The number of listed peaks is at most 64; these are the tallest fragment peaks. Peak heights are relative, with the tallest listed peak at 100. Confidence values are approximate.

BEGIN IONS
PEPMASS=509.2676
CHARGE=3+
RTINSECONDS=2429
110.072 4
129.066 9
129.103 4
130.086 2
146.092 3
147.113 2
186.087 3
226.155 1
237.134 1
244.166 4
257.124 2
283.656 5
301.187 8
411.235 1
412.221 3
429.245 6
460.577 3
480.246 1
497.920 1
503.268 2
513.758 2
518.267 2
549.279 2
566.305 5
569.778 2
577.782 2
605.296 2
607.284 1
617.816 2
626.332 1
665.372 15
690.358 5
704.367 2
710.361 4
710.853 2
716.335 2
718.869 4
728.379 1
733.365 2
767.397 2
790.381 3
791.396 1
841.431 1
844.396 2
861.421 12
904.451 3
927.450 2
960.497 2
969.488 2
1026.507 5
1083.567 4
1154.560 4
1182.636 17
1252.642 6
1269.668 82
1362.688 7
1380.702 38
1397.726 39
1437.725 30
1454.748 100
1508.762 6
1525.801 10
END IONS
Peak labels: 147.113 [y1]; 244.166 [y2]; 301.187 [y3]; 429.245 [y4]; 566.305 [y5]; 283.656 [y5²⁺]; 665.372 [y6]; 1083.567 [y9]; 1182.636 [y10]; 1269.668 [y11]; 1397.726 [y12]; 1454.748 [y13]; 129.066 [b2]; 257.124 [b3]; 861.421 [b8]; 960.497 [b9]; 549.279 [b10²⁺]; 129.103 [y1-H2O]; 130.086 [y1-NH3]; 226.155 [y2-H2O]; 411.235 [y4-H2O]; 412.221 [y4-NH3]; 1252.642 [y11-NH3]; 626.332 [y11-H2O²⁺]; 1380.702 [y12-NH3]; 1437.725 [y13-NH3]; 718.869 [y13-H2O²⁺]; 728.379 [b7-H2O]; 844.396 [b8-NH3]; 503.268 [prec-H2O³⁺]; 186.087 [int. GQ]; 237.134 [int. VH]; 110.072 [immonium H]
Best match: AGQSVRFDVHQGPK
ID confidence: near certain
Mods: none | Formula: C66H104N22O20 | Error: +0.8 ppm | Matched intensity: 83% | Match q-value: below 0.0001 | Observed mass: 1524.781 Da | Order not shown by the fragments: R6-D8

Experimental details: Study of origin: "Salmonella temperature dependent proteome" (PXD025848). Source organism: Salmonella enterica subsp. enterica serovar Typhimurium str. 14028S. The study examines how Salmonella Typhimurium adapts its proteome to growth outside the host, combining nutrient-rich (LB) or minimal (PCN) medium with growth temperatures from 8 °C to 37 °C. Whole-cell lysates of wild-type cultures at late-log phase were analysed by label-free quantification, with three biological replicates per condition. Each lower temperature was compared with 37 °C in the same medium. Sample conditions: strain: 14028s (NCTC 12023); genotype: wild type; material: whole cell lysate; treatment: growth temperature 20 °C; medium: LB medium. The digestion used trypsin. MS used: Q Exactive.